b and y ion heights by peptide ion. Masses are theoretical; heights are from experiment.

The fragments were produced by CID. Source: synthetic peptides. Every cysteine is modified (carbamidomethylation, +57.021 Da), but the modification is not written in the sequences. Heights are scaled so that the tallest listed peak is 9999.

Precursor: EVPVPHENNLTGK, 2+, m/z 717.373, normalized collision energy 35
-----
- 204.13 | 22 = y2
- 229.12 | 73 = b2
- 305.18 | 151 = y3
- 323.68 | 33 = y6²⁺
- 326.17 | 260 = b3
- 330.18 | 19 = b6²⁺
- 388.20 | 47 = y7²⁺
- 418.27 | 72 = y4
- 425.24 | 475 = b4
- 456.73 | 200 = y8²⁺
- 505.26 | 4909 = y9²⁺
- 522.29 | 70 = b5
- 532.31 | 121 = y5
- 554.79 | 67 = y10²⁺
- 565.29 | 92 = b10²⁺
- 603.32 | 9999 = y11²⁺
- 644.32 | 95 = b12²⁺
- 646.35 | 207 = y6
- 652.85 | 1606 = y12²⁺
- 659.35 | 162 = b6
- 775.39 | 321 = y7
- 788.39 | 98 = b7
- 902.44 | 66 = b8
- 912.45 | 151 = y8
- 1009.51 | 5219 = y9
- 1016.48 | 29 = b9
- 1108.57 | 162 = y10
- 1129.56 | 88 = b10
- 1205.63 | 718 = y11
- 1230.61 | 97 = b11
- 1287.63 | 146 = b12
- 1304.70 | 8 = y12
-----

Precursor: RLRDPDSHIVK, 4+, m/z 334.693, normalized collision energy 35
-----
- 123.59 | 2 = y2²⁺
- 135.60 | 1 = b2²⁺
- 147.11 | 487 = y1
- 166.11 | 7 = y4³⁺
- 180.14 | 176 = y3²⁺
- 181.11 | 12 = b4³⁺
- 195.12 | 36 = y5³⁺
- 213.46 | 97 = b5³⁺
- 213.65 | 158 = b3²⁺
- 233.47 | 14 = y6³⁺
- 246.18 | 431 = y2
- 248.67 | 406 = y4²⁺
- 251.80 | 57 = b6³⁺
- 265.82 | 70 = y7³⁺
- 270.19 | 187 = b2
- 271.16 | 4897 = b4²⁺
- 292.18 | 7387 = y5²⁺
- 304.16 | 40 = y8³⁺
- 319.69 | 263 = b5²⁺
- 326.50 | 9999 = b8³⁺
- 349.70 | 30 = y6²⁺
- 356.19 | 41 = y9³⁺
- 359.27 | 845 = y3
- 364.20 | 154 = b9³⁺
- 377.20 | 9936 = b6²⁺
- 393.89 | 38 = y10³⁺
- 397.22 | 192 = b10³⁺
- 398.22 | 2129 = y7²⁺
- 420.72 | 519 = b7²⁺
- 426.29 | 87 = b3
- 489.25 | 2084 = b8²⁺
- 496.32 | 70 = y4
- 541.32 | 56 = b4
- 545.79 | 523 = b9²⁺
- 583.36 | 77 = y5
- 590.33 | 7 = y10²⁺
- 595.33 | 15 = b10²⁺
- 638.37 | 5 = b5
- 698.38 | 39 = y6
- 753.40 | 2 = b6
- 795.44 | 2 = y7
- 840.43 | 1 = b7
-----

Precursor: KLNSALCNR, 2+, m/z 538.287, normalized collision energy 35
-----
- 175.12 | 666 = y1
- 242.19 | 1011 = b2
- 281.64 | 16 = y4²⁺
- 289.16 | 376 = y2
- 314.19 | 59 = b6²⁺
- 356.23 | 437 = b3
- 394.21 | 82 = b7²⁺
- 417.70 | 75 = y7²⁺
- 443.26 | 300 = b4
- 449.19 | 2159 = y3
- 451.23 | 109 = b8²⁺
- 474.24 | 342 = y8²⁺
- 514.30 | 945 = b5
- 562.28 | 3296 = y4
- 627.38 | 794 = b6
- 633.31 | 2614 = y5
- 720.35 | 3576 = y6
- 787.41 | 280 = b7
- 834.39 | 9999 = y7
- 901.46 | 633 = b8
- 947.47 | 5947 = y8
-----

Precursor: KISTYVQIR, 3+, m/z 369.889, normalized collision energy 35
-----
- 121.60 | 57 = b2²⁺
- 175.12 | 972 = y1
- 208.63 | 803 = y3²⁺
- 242.19 | 708 = b2
- 258.17 | 3125 = y4²⁺
- 288.20 | 2368 = y2
- 297.17 | 960 = b5²⁺
- 329.22 | 555 = b3
- 339.70 | 634 = y5²⁺
- 346.70 | 5175 = b6²⁺
- 390.22 | 187 = y6²⁺
- 410.73 | 2032 = b7²⁺
- 416.26 | 9999 = y3
- 430.27 | 1205 = b4
- 467.27 | 455 = b8²⁺
- 490.28 | 525 = y8²⁺
- 515.33 | 2326 = y4
- 593.33 | 5419 = b5
- 692.40 | 812 = b6
- 779.44 | 18 = y6
- 820.46 | 77 = b7
-----

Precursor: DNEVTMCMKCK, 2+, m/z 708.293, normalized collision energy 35
-----
- 230.08 | 1081 = b2
- 307.14 | 1666 = y2
- 359.12 | 3003 = b3
- 363.66 | 23 = y5²⁺
- 429.18 | 103 = y6²⁺
- 435.24 | 634 = y3
- 458.19 | 967 = b4
- 479.70 | 400 = y7²⁺
- 529.24 | 1651 = y8²⁺
- 555.22 | 40 = b9²⁺
- 559.24 | 632 = b5
- 566.28 | 1242 = y4
- 593.76 | 1847 = y9²⁺
- 650.78 | 7665 = y10²⁺
- 690.28 | 4218 = b6
- 726.31 | 2285 = y5
- 850.31 | 362 = b7
- 857.35 | 3410 = y6
- 958.40 | 9999 = y7
- 981.35 | 296 = b8
- 1057.47 | 2876 = y8
- 1109.44 | 144 = b9
- 1186.51 | 511 = y9
- 1269.47 | 726 = b10
-----

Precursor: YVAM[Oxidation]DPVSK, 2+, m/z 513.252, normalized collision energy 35
-----
- 147.11 | 78 = y1
- 234.14 | 244 = y2
- 263.14 | 1966 = b2
- 273.15 | 169 = y5²⁺
- 333.21 | 83 = y3
- 334.18 | 783 = b3
- 346.67 | 85 = y6²⁺
- 382.19 | 1404 = y7²⁺
- 430.27 | 2256 = y4
- 481.21 | 2069 = b4
- 545.29 | 724 = y5
- 596.24 | 1708 = b5
- 692.33 | 1176 = y6
- 693.29 | 292 = b6
- 763.37 | 9999 = y7
- 792.36 | 556 = b7
- 862.43 | 387 = y8
- 879.39 | 639 = b8
-----

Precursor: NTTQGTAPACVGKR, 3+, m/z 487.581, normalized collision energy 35
-----
- 175.12 | 56 = y1
- 216.10 | 1537 = b2
- 230.16 | 73 = y4²⁺
- 303.21 | 10 = y2
- 310.17 | 28 = y5²⁺
- 317.15 | 169 = b3
- 345.69 | 31 = y6²⁺
- 360.24 | 100 = y3
- 394.22 | 841 = y7²⁺
- 429.73 | 475 = y8²⁺
- 445.20 | 268 = b4
- 459.30 | 89 = y4
- 480.26 | 458 = y9²⁺
- 502.23 | 48 = b5
- 508.77 | 3960 = y10²⁺
- 572.80 | 2497 = y11²⁺
- 603.27 | 10 = b6
- 619.33 | 59 = y5
- 623.32 | 9999 = y12²⁺
- 643.81 | 25 = b13²⁺
- 673.85 | 856 = y13²⁺
- 674.31 | 856 = b7
- 690.37 | 58 = y6
- 771.36 | 6 = b8
- 787.42 | 142 = y7
- 842.40 | 12 = b9
- 858.46 | 9 = y8
- 959.51 | 2 = y9
- 1016.53 | 3 = y10
- 1158.52 | 2 = b12
-----

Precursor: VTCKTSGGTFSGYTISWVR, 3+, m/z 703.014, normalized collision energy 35
-----
- 201.12 | 95 = b2
- 245.13 | 177 = b4²⁺
- 274.15 | 1553 = y4²⁺
- 274.19 | 1553 = y2
- 339.17 | 377 = b6²⁺
- 361.15 | 392 = b3
- 381.22 | 327 = y6²⁺
- 396.19 | 452 = b8²⁺
- 446.71 | 624 = b9²⁺
- 460.27 | 4514 = y3
- 462.75 | 844 = y7²⁺
- 489.25 | 942 = b4
- 491.26 | 726 = y8²⁺
- 520.25 | 2130 = b10²⁺
- 534.78 | 1296 = y9²⁺
- 547.30 | 9999 = y4
- 563.76 | 3032 = b11²⁺
- 590.30 | 1871 = b5
- 592.27 | 2759 = b12²⁺
- 608.31 | 2097 = y10²⁺
- 660.38 | 8388 = y5
- 673.81 | 5854 = b13²⁺
- 677.33 | 1982 = b6
- 687.35 | 7450 = y12²⁺
- 715.86 | 3845 = y13²⁺
- 724.33 | 3571 = b14²⁺
- 734.35 | 1599 = b7
- 759.37 | 1565 = y14²⁺
- 761.43 | 7851 = y6
- 780.87 | 3176 = b15²⁺
- 791.37 | 1280 = b8
- 809.90 | 1749 = y15²⁺
- 824.39 | 6469 = b16²⁺
- 892.42 | 2705 = b9
- 924.49 | 5776 = y7
- 966.96 | 2226 = b18²⁺
- 981.52 | 5659 = y8
- 1004.48 | 1330 = y18²⁺
- 1039.49 | 908 = b10
- 1068.55 | 2066 = y9
- 1126.52 | 778 = b11
- 1183.54 | 395 = b12
- 1215.62 | 201 = y10
- 1346.60 | 297 = b13
- 1430.71 | 71 = y13
-----

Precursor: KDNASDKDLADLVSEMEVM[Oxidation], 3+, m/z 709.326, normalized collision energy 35
-----
- 215.11 | 2 = b4²⁺
- 244.13 | 24 = b2
- 265.12 | 445 = y2
- 316.14 | 14 = b6²⁺
- 358.17 | 24 = b3
- 380.19 | 9 = b7²⁺
- 394.16 | 130 = y3
- 429.21 | 55 = b4
- 437.70 | 51 = b8²⁺
- 494.24 | 93 = b9²⁺
- 516.24 | 84 = b5
- 525.20 | 215 = y4
- 529.76 | 135 = b10²⁺
- 587.27 | 229 = b11²⁺
- 631.27 | 324 = b6
- 643.81 | 595 = b12²⁺
- 654.25 | 262 = y5
- 693.35 | 2407 = b13²⁺
- 736.86 | 251 = b14²⁺
- 741.28 | 777 = y6
- 748.35 | 21 = y13²⁺
- 759.36 | 58 = b7
- 801.39 | 762 = b15²⁺
- 840.35 | 181 = y7
- 849.38 | 48 = y15²⁺
- 866.91 | 1492 = b16²⁺
- 874.39 | 42 = b8
- 931.43 | 4043 = b17²⁺
- 941.92 | 46 = y17²⁺
- 953.43 | 123 = y8
- 980.96 | 9999 = b18²⁺
- 987.47 | 24 = b9
- 999.44 | 40 = y18²⁺
- 1058.51 | 38 = b10
- 1068.46 | 55 = y9
- 1139.50 | 153 = y10
- 1173.54 | 27 = b11
- 1252.58 | 106 = y11
- 1367.61 | 4 = y12
- 1385.69 | 14 = b13
- 1472.72 | 3 = b14
-----

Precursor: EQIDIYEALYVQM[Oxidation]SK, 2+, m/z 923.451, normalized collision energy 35
-----
- 258.11 | 33 = b2
- 371.19 | 259 = b3
- 381.18 | 1238 = y3
- 478.25 | 9 = y8²⁺
- 486.22 | 502 = b4
- 509.24 | 3281 = y4
- 599.30 | 1047 = b5
- 608.31 | 4719 = y5
- 624.30 | 40 = y10²⁺
- 680.84 | 117 = y11²⁺
- 738.36 | 52 = y12²⁺
- 762.37 | 1020 = b6
- 771.37 | 9999 = y6
- 794.90 | 197 = y13²⁺
- 858.93 | 126 = y14²⁺
- 884.45 | 4738 = y7
- 891.41 | 1887 = b7
- 955.49 | 4621 = y8
- 962.45 | 1698 = b8
- 1075.53 | 4321 = b9
- 1084.53 | 4453 = y9
- 1238.59 | 2976 = b10
- 1247.60 | 9052 = y10
- 1337.66 | 4008 = b11
- 1360.68 | 1103 = y11
- 1465.72 | 986 = b12
- 1475.71 | 1839 = y12
- 1588.79 | 928 = y13
- 1612.76 | 495 = b13
- 1699.79 | 333 = b14
-----

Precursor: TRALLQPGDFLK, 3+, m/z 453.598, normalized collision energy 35
-----
- 147.11 | 45 = y1
- 165.10 | 4 = b3²⁺
- 204.14 | 3 = y3²⁺
- 221.64 | 12 = b4²⁺
- 258.16 | 43 = b2
- 260.20 | 33 = y2
- 278.18 | 773 = b5²⁺
- 290.16 | 12 = y5²⁺
- 338.69 | 3454 = y6²⁺
- 342.21 | 9999 = b6²⁺
- 390.74 | 136 = b7²⁺
- 402.72 | 299 = y7²⁺
- 407.27 | 92 = y3
- 419.25 | 63 = b8²⁺
- 442.28 | 861 = b4
- 459.26 | 27 = y8²⁺
- 476.76 | 23 = b9²⁺
- 522.29 | 51 = y4
- 550.30 | 46 = b10²⁺
- 551.32 | 31 = y10²⁺
- 555.36 | 1161 = b5
- 579.31 | 215 = y5
- 606.84 | 70 = b11²⁺
- 629.37 | 44 = y11²⁺
- 676.37 | 8437 = y6
- 683.42 | 1750 = b6
- 780.47 | 1 = b7
- 804.43 | 66 = y7
- 837.49 | 1 = b8
- 917.51 | 1 = y8
- 952.52 | 1 = b9
- 1101.63 | 1 = y10
-----

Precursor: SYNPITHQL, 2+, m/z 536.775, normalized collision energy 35
-----
- 251.10 | 2464 = b2
- 260.16 | 210 = y2
- 306.18 | 75 = y5²⁺
- 354.71 | 329 = y6²⁺
- 365.15 | 1168 = b3
- 397.22 | 875 = y3
- 407.20 | 51 = b7²⁺
- 411.73 | 4614 = y7²⁺
- 462.20 | 1080 = b4
- 471.23 | 4587 = b8²⁺
- 493.26 | 345 = y8²⁺
- 498.27 | 1221 = y4
- 575.28 | 423 = b5
- 611.35 | 429 = y5
- 676.33 | 308 = b6
- 708.40 | 9999 = y6
- 813.39 | 267 = b7
- 822.45 | 6620 = y7
- 941.45 | 1705 = b8
-----

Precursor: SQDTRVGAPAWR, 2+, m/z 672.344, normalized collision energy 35
-----
- 216.10 | 57 = b2
- 329.18 | 20 = y6²⁺
- 331.12 | 54 = b3
- 344.17 | 159 = b6²⁺
- 361.20 | 70 = y2
- 372.69 | 28 = b7²⁺
- 408.20 | 17 = b8²⁺
- 432.17 | 73 = b4
- 432.24 | 73 = y3
- 456.73 | 109 = b9²⁺
- 456.76 | 109 = y8²⁺
- 492.25 | 73 = b10²⁺
- 507.29 | 9999 = y9²⁺
- 529.29 | 650 = y4
- 564.80 | 461 = y10²⁺
- 585.29 | 60 = b11²⁺
- 588.27 | 290 = b5
- 600.33 | 238 = y5
- 628.83 | 110 = y11²⁺
- 657.35 | 1185 = y6
- 687.34 | 85 = b6
- 744.36 | 99 = b7
- 756.42 | 1091 = y7
- 815.40 | 665 = b8
- 912.45 | 34 = b9
- 912.52 | 34 = y8
- 983.49 | 508 = b10
- 1013.56 | 8 = y9
- 1128.59 | 20 = y10
- 1169.57 | 475 = b11
- 1256.65 | 2 = y11
-----